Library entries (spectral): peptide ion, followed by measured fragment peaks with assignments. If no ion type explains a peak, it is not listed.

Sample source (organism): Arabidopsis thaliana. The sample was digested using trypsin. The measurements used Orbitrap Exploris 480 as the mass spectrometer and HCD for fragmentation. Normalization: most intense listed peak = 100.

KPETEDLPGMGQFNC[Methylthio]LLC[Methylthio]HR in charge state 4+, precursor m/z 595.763
1470.598;4 y12,
1282.526;11 y10,
1097.456;22 y8,
967.478;8 b9,
950.383;26 y7,
836.342;28 y6,
813.401;62 b7,
795.387;10 b7-H2O,
785.409;10 a7,
784.328;34 y13²⁺,
775.820;6 y13-NH3²⁺,
736.303;14 y12²⁺ M+1,
735.802;12 y12²⁺,
707.293;6 y11²⁺,
700.317;100 b6,
687.346;19 y5,
685.305;5 int. PETEDL,
682.305;11 b6-H2O,
641.772;13 y10²⁺,
618.272;6 int. PGMGQF,
604.749;5 y9-NH3²⁺,
585.290;8 b5,
574.260;54 y4,
572.221;20 int. PETED,
549.230;5 y8²⁺,
523.224;8 y13³⁺,
471.203;14 int. PGMGQ,
461.176;49 y3,
444.149;4 y3-NH3,
355.198;6 b3,
343.145;4 int. PGMG,
337.188;5 b3-H2O,
312.178;13 y2,
286.123;7 int. PGM,
262.119;5 int. FN,
231.100;4 int. ET,
227.103;8 int. PE,
226.156;9 b2,
189.070;5 int. GM,
186.088;11 int. GQ,
175.119;22 y1,
161.075;5 int. GM-CO,
155.082;24 int. PG,
127.087;6 int. PG-CO,
120.081;27 imm. F
Conf.: confident, 99%

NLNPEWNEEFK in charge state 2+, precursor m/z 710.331
1192.530;25 y9,
1078.488;100 y8,
981.434;13 y7,
852.392;31 y6,
785.311;11 int. PEWNEE,
666.309;18 y5,
656.267;8 int. PEWNE,
552.268;8 y4,
539.748;22 y8²⁺,
527.225;7 int. NPEW,
342.178;16 b3,
325.152;11 b3-NH3,
294.182;9 y2,
228.135;72 b2,
211.108;22 b2-NH3,
200.140;87 a2,
147.113;36 y1,
130.087;14 y1-NH3,
129.103;25 y1-H2O,
120.081;10 imm. F
Conf.: confident, 99%

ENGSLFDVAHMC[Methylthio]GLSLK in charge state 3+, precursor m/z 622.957
1219.560;28 y11,
1104.537;27 y10,
1005.472;51 y9,
934.433;75 y8,
812.398;17 y15²⁺,
797.374;82 y7,
740.865;22 y13²⁺ M+1,
740.369;18 y13²⁺,
684.323;87 y12²⁺ M+1,
683.823;59 y12²⁺,
666.335;38 y6,
610.288;47 y11²⁺,
552.773;30 y10²⁺,
517.336;15 y5,
503.241;42 y9²⁺,
467.720;35 y8²⁺,
376.189;27 int. LFD,
362.171;15 int. FDV,
347.231;29 y3,
260.198;17 y2,
226.083;48 b2-H2O,
215.104;23 int. DV,
187.108;21 int. DV-CO,
147.113;70 y1,
130.087;45 y1-NH3,
129.103;41 y1-H2O,
120.081;100 imm. F
Conf.: confident, 99%

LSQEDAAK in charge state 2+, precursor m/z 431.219
748.349;100 y7,
731.327;14 y7-NH3,
730.339;7 y7-H2O,
661.314;24 y6,
644.291;27 b6,
643.306;13 y6-H2O,
533.261;38 y5,
404.215;20 y4,
345.143;6 int. SQE,
322.158;6 y6-H2O²⁺,
289.187;21 y3,
218.151;19 y2,
201.124;59 b2,
183.114;17 b2-H2O,
173.129;57 a2,
147.113;34 y1,
130.087;17 y1-NH3,
129.103;46 y1-H2O
Conf.: confident, 99%